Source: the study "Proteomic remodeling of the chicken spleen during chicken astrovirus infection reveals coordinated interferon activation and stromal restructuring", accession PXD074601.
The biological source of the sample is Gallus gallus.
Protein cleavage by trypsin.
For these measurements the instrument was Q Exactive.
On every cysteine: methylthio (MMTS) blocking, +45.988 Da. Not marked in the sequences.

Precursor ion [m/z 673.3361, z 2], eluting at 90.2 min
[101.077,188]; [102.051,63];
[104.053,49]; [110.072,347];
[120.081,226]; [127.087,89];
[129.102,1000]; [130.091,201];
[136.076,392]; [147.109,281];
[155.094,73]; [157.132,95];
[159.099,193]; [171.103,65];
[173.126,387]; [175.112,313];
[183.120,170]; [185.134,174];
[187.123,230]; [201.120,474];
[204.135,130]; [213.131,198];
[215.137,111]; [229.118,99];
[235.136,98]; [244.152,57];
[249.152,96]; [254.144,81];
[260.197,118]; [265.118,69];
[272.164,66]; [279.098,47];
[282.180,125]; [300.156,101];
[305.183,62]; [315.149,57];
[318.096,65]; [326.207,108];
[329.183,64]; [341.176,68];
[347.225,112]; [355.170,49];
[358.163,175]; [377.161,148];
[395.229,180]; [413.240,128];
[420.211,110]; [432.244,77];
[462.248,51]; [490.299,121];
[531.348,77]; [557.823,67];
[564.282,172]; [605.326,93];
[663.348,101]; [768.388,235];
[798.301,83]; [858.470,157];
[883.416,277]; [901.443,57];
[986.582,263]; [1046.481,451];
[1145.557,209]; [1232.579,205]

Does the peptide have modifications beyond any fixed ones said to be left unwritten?
No modifications to list.

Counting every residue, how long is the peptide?
11 residues.

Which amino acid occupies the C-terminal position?
Arginine (R).

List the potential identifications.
{"ISVYDYDTLTR": "very strong"}

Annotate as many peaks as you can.
136.08	imm(Y)
173.13	a2
282.18	b3-H2O
490.30	y4
605.33	y5
768.39	y6
883.42	y7
1046.48	y8
1145.56	y9
1232.58	y10

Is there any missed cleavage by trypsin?
Count: 0.

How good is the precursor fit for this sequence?
The deviation from the calculated m/z of 673.3353 is +1.1 ppm.

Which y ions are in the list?
y4, y5, y6, y7, y8, y9 and y10.